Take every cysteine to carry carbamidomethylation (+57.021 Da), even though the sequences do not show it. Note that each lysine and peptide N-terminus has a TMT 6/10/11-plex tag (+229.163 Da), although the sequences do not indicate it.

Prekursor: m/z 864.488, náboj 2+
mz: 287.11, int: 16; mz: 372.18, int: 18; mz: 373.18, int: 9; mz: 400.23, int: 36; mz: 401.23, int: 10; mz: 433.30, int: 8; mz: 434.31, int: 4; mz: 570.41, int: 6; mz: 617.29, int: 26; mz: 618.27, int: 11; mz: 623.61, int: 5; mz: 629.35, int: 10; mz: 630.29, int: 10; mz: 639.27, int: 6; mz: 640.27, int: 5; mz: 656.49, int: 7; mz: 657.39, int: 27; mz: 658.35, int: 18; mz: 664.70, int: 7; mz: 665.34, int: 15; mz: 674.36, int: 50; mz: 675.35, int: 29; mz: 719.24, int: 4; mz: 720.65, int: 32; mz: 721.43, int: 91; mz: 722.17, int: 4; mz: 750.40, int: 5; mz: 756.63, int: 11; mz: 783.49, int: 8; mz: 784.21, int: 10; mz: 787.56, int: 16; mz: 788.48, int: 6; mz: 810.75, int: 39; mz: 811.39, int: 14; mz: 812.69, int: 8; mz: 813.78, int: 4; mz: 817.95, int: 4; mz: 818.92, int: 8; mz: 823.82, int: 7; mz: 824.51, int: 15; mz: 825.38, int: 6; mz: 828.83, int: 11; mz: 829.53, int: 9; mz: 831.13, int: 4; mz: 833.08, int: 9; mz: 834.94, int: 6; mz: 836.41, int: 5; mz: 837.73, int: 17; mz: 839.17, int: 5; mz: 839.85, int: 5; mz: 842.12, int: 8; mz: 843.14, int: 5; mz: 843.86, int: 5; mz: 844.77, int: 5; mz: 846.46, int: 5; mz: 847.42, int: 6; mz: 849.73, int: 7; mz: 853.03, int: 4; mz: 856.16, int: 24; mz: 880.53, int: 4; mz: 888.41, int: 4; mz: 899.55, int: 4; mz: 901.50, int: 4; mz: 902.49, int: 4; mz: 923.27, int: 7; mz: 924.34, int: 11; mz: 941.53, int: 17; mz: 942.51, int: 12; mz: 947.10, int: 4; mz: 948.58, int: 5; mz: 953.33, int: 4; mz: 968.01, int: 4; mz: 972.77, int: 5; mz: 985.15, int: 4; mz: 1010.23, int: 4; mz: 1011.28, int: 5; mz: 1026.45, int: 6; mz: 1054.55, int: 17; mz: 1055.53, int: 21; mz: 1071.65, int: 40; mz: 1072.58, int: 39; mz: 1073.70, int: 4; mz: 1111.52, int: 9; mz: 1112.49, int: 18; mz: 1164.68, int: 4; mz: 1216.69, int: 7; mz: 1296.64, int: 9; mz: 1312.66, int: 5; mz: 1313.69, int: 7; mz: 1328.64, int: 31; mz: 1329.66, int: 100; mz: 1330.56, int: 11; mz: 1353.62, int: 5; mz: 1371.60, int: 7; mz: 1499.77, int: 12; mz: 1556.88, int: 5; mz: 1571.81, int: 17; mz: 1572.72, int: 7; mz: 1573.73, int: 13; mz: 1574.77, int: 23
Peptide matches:
* GLP(ox)GSP(ox)GNIGP(ox)AGK	0.75
Fragment annotation: 721.43 [y13^2] | 674.36 [y5] | 1071.65 [y9] | 400.23 [b2] | 1328.64 [y12] | 657.39 [b5] | 617.29 [y4] | 372.18 [a2] | 1054.55 [b9] | 941.53 [b8 or y8-NH3] | 787.56 [y6] | 287.11 [b1] | 665.34 [y12^2] | 618.27 [y4 13C] | 924.34 [b8-NH3] | 629.35 [a5] | 401.23 [b2 13C] | 1111.52 [b10] | 433.30 [y2] | 788.48 [y6 13C] | 570.41 [b4] | 639.27 [b5-H2O] | 901.50 [y7]

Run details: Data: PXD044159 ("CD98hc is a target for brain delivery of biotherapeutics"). Sample source (organism): Homo sapiens. Protease for the digest: trypsin. Instrument: Orbitrap Fusion (fragmentation by CID). Fragment masses are of low resolution, good to about 0.5 m/z.